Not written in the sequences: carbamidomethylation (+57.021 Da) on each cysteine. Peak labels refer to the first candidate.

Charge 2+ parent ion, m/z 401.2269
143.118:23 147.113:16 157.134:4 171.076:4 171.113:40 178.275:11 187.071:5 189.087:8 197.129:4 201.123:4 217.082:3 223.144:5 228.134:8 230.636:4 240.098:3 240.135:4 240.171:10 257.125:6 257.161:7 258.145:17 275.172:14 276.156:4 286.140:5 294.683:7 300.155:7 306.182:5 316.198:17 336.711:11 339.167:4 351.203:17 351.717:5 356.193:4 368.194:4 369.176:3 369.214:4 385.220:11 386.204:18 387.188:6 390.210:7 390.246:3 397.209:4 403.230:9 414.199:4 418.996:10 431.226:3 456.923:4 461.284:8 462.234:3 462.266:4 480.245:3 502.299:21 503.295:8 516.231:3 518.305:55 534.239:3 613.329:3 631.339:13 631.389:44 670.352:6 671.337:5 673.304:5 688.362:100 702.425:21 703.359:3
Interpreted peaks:
a2: 143.118
y1: 147.113
b2: 171.113
GE internal: 187.071
VQ internal: 228.134
QQ internal: 257.125
y2-H2O: 257.161
y2-NH3: 258.145
y2: 275.172
GEV internal: 286.140
b3: 300.155
VQQ internal: 356.193
y3-H2O: 385.220
y3-NH3: 386.204
y3: 403.230
GEVQ internal: 414.199
y4: 502.299
y5-H2O: 613.329
y5: 631.339
y6-H2O: 670.352
y6-NH3: 671.337
y6: 688.362
Top candidate: LGEVQQK
Est. probability: 99%
Other contenders: n/a
Modified residues: none
Calculated mass: 800.4392 Da
Mass error: +0.0 ppm
Matched intensity: 50%
Bonds covered: 6 of 6
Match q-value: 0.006
Order not shown by the fragments: none
Probable second peptide in the scan: VALGASRK, charge 2, m/z 401.25; its peaks: y3 390.246, y4 461.284, y5 518.305, y6 631.389, y7 702.425

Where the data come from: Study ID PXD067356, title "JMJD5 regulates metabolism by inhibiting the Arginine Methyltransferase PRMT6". Species listed for the study: Homo sapiens and Mus musculus. Digestion was done with trypsin. How were the spectra acquired? On Orbitrap Fusion Lumos, using HCD.